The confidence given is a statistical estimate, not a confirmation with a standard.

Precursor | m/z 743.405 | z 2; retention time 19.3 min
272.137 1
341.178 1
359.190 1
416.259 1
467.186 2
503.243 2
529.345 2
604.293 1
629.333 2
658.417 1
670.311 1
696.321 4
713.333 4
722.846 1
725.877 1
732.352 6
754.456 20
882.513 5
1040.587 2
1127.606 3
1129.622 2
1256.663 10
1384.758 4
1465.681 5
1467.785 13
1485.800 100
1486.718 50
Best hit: TKESGTQPQLQIR
Reliability: 99%
Other candidates: none close
PTMs: none
Calculated monoisotopic mass: 1484.7947 Da
Intensity explained: 65%
Bonds covered: 9 of 12
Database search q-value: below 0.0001
Precursor neutral mass: 1484.795 Da
Fragment assignments: 416.259 (y3) | 529.345 (y4) | 754.456 (y6) | 882.513 (y7) | 1040.587 (y9) | 1127.606 (y10) | 1256.663 (y11) | 1384.758 (y12) | 359.190 (b3) | 503.243 (b5) | 604.293 (b6) | 732.352 (b7) | 341.178 (b3-H2O) | 1485.800 (precursor)

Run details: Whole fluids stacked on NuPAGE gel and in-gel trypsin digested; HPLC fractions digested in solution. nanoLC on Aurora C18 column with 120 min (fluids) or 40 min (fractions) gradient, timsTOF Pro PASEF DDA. Proteins were digested with trypsin. The instrument used was timsTOF Pro.